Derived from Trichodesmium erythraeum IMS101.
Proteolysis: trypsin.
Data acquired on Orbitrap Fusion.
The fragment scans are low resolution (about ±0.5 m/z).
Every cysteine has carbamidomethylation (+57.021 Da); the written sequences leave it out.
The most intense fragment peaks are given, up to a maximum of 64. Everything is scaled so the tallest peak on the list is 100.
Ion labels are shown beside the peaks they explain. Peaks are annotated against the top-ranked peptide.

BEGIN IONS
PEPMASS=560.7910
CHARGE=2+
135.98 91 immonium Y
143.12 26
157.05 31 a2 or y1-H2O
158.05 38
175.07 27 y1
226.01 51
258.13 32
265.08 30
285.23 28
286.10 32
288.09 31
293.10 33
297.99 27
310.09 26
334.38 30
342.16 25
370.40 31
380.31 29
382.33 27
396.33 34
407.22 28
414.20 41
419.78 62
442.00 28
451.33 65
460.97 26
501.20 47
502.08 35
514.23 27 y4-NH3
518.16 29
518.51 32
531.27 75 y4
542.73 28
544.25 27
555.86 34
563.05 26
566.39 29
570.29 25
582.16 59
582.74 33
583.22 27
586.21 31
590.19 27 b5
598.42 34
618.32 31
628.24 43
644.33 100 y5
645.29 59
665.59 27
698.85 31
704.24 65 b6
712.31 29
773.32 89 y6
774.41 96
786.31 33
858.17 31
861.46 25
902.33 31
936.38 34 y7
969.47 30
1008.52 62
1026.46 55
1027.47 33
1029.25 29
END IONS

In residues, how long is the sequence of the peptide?
Length: 9 residues.

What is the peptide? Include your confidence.
LAYEINNQR
Match confidence: confident, 99%

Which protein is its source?
Small ribosomal subunit protein bS6 (rpsF, Q10XV0), residues 50 to 58.

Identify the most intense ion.
m/z 644.33: y5, the last 5 residues (INNQR), charge 1+.

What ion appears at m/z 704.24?
m/z: 704.24 | Ion: b6 | Description: the first 6 residues (LAYEIN), charge 1+

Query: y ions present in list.
y1, y4, y5, y6 and y7.